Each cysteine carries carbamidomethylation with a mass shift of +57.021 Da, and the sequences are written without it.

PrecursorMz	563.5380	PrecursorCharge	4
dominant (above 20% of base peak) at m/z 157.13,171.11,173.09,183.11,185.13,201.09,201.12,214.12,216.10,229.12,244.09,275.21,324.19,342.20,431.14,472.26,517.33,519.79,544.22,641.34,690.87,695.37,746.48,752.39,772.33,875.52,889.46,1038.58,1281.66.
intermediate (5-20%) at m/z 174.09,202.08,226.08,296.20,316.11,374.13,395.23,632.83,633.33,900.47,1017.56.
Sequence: EVIAEDDVVNEYETKLEKK
Match probability: 99%
Modifications: none
Elemental formula: C98H159N23O37
Calculated monoisotopic mass: 2250.1267 Da
Cleavages seen: 10 of 18
Observed mass: 2250.123 Da
Annotated peaks: {"157.13": "internal IA-CO", "201.12": "a2", "1038.58": "y8", "229.12": "b2", "641.34": "y10++", "690.87": "y11++", "431.14": "internal AEDD", "201.09": "internal AE", "875.52": "y7", "324.19": "b3-H2O", "746.48": "y6", "275.21": "y2", "185.13": "internal IA", "244.09": "internal NE", "772.33": "b7", "216.10": "internal NE-CO", "1281.66": "y10", "173.09": "internal AE-CO", "519.79": "y8++", "342.20": "b3", "517.33": "y4", "214.12": "internal VN", "633.33": "y10-NH3++ isotope", "226.08": "internal NE-H2O", "395.23": "b4-H2O", "632.83": "y10-NH3++", "316.11": "internal AED"}

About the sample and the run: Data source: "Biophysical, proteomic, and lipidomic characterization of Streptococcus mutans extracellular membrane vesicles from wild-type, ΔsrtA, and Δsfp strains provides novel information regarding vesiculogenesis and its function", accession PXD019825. organism=Streptococcus mutans serotype C. Conditions of this sample: material: cytoplasmic membrane; medium: Terleckyj defined medium; genotype: sfp deletion. The digesting enzyme was trypsin. The mass spectrometer used for acquisition was Q Exactive HF.